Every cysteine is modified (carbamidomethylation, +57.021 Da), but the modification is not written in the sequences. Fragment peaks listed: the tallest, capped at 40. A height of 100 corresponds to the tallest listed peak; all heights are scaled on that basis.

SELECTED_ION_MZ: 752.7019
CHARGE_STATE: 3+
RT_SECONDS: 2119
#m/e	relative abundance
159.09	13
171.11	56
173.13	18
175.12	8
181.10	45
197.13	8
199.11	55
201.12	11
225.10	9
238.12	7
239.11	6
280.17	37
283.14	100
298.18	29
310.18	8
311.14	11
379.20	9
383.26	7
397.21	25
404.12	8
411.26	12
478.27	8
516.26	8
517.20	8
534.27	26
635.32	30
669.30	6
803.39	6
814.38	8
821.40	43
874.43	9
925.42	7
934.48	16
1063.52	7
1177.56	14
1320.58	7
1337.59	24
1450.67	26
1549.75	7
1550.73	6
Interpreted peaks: 159.09 [imm W] | 173.13 [int(TV-CO)] | 199.11 [y3++] | 201.12 [int(TV)] | 225.10 [int(HS)] | 239.11 [int(TH)] | 280.17 [int(PTV-H2O)] | 283.14 [a2] | 298.18 [int(PTV)] | 310.18 [y2] | 311.14 [b2] | 379.20 [y3-H2O] | 397.21 [y3] | 404.12 [int(CNE)] | 411.26 [int(PTVL)] | 516.26 [y4-H2O] | 534.27 [y4] | 635.32 [y5] | 669.30 [y10++] | 803.39 [y6-H2O] | 821.40 [y6] | 874.43 [y14++] | 934.48 [y7] | 1063.52 [y8] | 1177.56 [y9] | 1337.59 [y10] | 1450.67 [y11] | 1549.75 [y12]
Top hit: YFPTPTVLCNEIWTHSYK (99%)
Mods: only the fixed ones | Elemental formula: C106H150N24O29S | Protein: Folate receptor alpha (FOLR1, P15328) | Location: 181-198 | Taxon: Homo sapiens | Termini: one end was not made by the enzyme | Stretches of unproven order: Y1-F2, P3-T4, P5-T6, Y17-K18

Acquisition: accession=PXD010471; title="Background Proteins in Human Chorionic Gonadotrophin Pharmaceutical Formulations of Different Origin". Taxonomy: Homo sapiens. The protease used was trypsin. The instrument was Q Exactive, and the fragmentation method was HCD.